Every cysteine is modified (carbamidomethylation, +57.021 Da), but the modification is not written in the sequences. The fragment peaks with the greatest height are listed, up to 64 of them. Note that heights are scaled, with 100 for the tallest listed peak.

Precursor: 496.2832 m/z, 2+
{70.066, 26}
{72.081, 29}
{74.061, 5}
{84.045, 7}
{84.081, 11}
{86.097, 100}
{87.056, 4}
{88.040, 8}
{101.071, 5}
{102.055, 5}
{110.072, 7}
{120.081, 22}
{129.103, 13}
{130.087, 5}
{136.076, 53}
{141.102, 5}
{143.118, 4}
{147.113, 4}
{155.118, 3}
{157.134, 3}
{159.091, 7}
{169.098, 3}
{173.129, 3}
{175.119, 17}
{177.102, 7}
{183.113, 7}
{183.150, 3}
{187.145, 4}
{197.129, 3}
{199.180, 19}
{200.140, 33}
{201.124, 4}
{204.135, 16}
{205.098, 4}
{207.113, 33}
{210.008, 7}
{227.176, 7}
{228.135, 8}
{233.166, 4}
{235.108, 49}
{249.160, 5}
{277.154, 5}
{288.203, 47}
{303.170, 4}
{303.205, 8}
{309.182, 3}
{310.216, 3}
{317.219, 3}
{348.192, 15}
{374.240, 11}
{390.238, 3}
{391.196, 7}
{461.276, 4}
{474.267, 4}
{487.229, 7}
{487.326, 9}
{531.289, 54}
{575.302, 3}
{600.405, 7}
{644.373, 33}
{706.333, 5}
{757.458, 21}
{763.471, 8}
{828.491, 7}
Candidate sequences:
- YALIGADLR - 99%
Chemical formula: C45H74N12O13; Calculated monoisotopic mass: 990.5498 Da; Precursor mass error: +2.0 ppm; Intensity explained: 57%; Cleavages seen: 7 of 8; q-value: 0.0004; Observed mass: 990.552 Da; Stretches of unproven order: A6-D7
Fragment annotation:
86.097	imm. L/I
531.289	y5
136.076	imm. Y
235.108	b2
288.203	y2
207.113	a2
644.373	y6
757.458	y7
199.180	int LI-CO
175.119	y1
348.192	b3
88.040	imm. D
828.491	y8
227.176	int LI
461.276	b4
474.267	y4

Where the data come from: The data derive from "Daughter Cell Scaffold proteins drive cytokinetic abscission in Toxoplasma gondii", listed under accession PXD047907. The sample material stems from Toxoplasma gondii GT1. Tachyzoite lysates immunoprecipitated with anti-HA (Protein A beads); inputs urea/trypsin digested, IPs digested with iST kit (Trypsin/LysC); nanoLC C18 90 min gradient on Q Exactive HF, DDA top20 HCD. Sample conditions: material: tachyzoites. Cleaved with trypsin.